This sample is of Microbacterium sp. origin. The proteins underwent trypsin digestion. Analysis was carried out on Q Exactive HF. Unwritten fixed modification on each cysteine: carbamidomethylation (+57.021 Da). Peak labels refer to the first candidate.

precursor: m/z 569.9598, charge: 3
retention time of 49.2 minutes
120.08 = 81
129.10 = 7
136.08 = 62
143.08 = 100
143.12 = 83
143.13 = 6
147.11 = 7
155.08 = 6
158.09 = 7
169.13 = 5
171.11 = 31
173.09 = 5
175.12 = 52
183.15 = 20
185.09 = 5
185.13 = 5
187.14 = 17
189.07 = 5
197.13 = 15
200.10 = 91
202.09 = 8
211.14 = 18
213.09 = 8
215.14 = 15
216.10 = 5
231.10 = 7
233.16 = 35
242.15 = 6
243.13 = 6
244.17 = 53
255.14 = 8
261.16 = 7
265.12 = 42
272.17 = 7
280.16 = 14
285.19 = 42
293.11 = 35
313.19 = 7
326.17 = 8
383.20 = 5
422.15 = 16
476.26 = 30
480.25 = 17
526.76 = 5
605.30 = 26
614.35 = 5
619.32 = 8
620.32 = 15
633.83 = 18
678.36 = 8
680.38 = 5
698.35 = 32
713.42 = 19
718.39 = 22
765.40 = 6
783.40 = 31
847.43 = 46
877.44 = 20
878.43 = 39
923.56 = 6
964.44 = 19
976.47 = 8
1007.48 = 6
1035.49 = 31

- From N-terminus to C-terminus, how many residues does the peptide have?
  Residue count: 16.

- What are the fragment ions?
  175.12 y1 +R, 480.25 y4 +FSA, 765.40 y6 +RE, 383.20 y6++, 526.76 y9++ +ATD, 633.83 y11++ +TL, 698.35 y12++ +E, 783.40 y14++ +GL, 143.08 b2 +AA, 200.10 b3 +G, 313.19 b4 +L, 158.09 y1-NH3, 964.44 y8-NH3, 1035.49 y9-NH3, 285.19 a4, 242.15 internal-AGL, 120.08 immonium F

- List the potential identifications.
  AAGLETLATDREFSAR
Posterior probability: 99%
Lower-ranked matches: none found

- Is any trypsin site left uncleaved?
  Count: 1. Location: after R11.